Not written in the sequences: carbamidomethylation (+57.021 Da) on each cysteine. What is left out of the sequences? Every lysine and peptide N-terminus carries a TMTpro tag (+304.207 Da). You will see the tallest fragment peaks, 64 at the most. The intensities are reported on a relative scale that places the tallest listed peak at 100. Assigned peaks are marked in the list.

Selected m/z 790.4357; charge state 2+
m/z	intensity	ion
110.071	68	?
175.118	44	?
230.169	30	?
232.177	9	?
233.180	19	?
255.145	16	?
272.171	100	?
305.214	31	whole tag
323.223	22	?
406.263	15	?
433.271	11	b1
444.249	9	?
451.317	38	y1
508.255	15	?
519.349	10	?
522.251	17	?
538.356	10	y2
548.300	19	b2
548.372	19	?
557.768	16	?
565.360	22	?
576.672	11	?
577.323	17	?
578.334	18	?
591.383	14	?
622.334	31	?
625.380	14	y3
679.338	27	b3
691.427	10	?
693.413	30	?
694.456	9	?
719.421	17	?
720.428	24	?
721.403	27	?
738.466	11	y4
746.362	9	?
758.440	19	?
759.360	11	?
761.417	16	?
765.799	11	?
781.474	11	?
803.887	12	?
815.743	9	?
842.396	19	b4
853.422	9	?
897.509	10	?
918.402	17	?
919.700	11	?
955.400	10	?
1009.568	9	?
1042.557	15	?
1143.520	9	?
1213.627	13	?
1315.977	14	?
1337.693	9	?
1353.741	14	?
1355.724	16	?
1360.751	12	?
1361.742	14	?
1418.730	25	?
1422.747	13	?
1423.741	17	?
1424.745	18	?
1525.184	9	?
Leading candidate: QDMYLSSK, probability 90%
Modifications: only the fixed ones
Error: -0.3 ppm
Share of listed intensity explained: 15%
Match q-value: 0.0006
Source protein: DmX-like protein 1 (DMXL1, Q9Y485)
Position in protein: 1122-1129
Organism: Homo sapiens
Neutral mass: 1578.857 Da

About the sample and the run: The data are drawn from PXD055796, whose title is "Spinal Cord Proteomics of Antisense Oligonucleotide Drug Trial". The sample under study is from Homo sapiens. Experimental condition: run type: fraction series; material: spinal cord tissue; extract: high-pH reversed-phase peptide fraction; fraction: 87. enzyme=trypsin. Measured on Orbitrap Astral (HCD).